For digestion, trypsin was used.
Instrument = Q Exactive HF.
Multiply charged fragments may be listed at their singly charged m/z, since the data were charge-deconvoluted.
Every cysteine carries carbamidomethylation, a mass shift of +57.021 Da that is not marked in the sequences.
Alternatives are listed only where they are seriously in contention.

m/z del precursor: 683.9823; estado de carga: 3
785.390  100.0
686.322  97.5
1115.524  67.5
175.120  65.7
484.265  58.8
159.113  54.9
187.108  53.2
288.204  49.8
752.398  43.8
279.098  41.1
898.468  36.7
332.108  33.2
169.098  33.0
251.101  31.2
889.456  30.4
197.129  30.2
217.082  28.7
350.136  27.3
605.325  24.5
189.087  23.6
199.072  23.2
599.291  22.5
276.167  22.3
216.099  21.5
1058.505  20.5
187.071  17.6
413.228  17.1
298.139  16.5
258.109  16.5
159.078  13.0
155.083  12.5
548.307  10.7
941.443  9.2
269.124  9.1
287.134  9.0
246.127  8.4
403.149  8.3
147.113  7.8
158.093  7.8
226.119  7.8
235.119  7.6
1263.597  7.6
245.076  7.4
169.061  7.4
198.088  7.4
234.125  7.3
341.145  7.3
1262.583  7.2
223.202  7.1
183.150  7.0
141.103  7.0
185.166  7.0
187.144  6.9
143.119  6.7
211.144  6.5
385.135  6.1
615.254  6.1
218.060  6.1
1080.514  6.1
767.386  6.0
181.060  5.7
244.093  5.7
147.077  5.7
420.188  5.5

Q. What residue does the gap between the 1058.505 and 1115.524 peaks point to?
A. Subtraction gives 57.019, which matches the residue mass of glycine (G) (57.021).

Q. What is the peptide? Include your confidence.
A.
1. VSEDAATNFGCIVSDAHTR - 0.99

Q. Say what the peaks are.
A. y1-NH3+ = 158.093, internal DA-CO = 159.078, a2+ = 159.113, b2-H2O+ = 169.098, y1+ = 175.120, internal DA = 187.071, b2+ = 187.108, internal SE-CO = 189.087, internal TN-H2O = 198.088, internal SE-H2O = 199.072, internal TN = 216.099, internal SE = 217.082, internal GC = 218.060, y4-NH3++ = 234.125, internal ED = 245.076, internal DAA = 258.109, internal ATN-H2O = 269.124, y2+ = 276.167, internal ATN = 287.134, b3-H2O+ = 298.139, internal SED = 332.108, internal SEDA = 403.149, y3+ = 413.228, internal TNFG = 420.188, y4+ = 484.265, y5+ = 599.291, y6+ = 686.322, y7-H2O+ = 767.386, y7+ = 785.390, y8+ = 898.468, y9+ = 1058.505, y10+ = 1115.524, y11+ = 1262.583, y11+ isotope = 1263.597

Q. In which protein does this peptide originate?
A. Mannose-1-phosphate guanyltransferase (SMACR_06963, A0A8S8ZJ48), residues 161 to 179.

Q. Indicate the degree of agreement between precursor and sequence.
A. Error in ppm: +1.4 (calculated m/z 683.9813).

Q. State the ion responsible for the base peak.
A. m/z 785.390 is identified as y7+, representing the last 7 residues (VSDAHTR), charge 1+.

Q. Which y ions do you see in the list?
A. y1, y2, y3, y4, y5, y6, y7, y8, y9, y10 and y11.